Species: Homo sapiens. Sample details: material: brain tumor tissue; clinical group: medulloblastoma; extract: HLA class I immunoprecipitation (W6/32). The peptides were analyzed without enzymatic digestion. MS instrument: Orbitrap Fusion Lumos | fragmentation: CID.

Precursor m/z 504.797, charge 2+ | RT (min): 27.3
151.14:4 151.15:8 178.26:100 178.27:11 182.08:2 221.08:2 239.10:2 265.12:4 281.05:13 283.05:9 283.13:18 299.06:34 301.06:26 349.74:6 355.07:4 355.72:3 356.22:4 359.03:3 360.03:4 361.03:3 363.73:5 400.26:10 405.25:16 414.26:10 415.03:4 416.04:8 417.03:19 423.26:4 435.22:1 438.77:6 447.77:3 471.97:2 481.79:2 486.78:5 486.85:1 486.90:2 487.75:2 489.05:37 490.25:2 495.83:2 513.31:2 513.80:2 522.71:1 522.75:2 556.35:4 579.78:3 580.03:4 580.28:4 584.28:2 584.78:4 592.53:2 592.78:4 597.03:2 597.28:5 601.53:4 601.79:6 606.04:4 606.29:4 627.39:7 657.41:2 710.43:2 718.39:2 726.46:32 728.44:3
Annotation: 182.08 (y1 +Y), 283.13 (y2 +T), 556.35 (b5), 627.39 (b6 +A), 726.46 (b7 +V), 363.73 (b7^2+), 414.26 (b8^2+ +T), 265.12 (y2-H2O), 435.22 (y4-H2O), 405.25 (b8-H2O^2+)
Top hit: SRKLAAVTY
Confidence: fairly high, 95%
Mods: none
Formula: C45H77N13O13
Calculated monoisotopic mass: 1007.5764 Da
Intensity explained: 20%
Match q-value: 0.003
Taxon: Homo sapiens
Observed mass: 1007.579 Da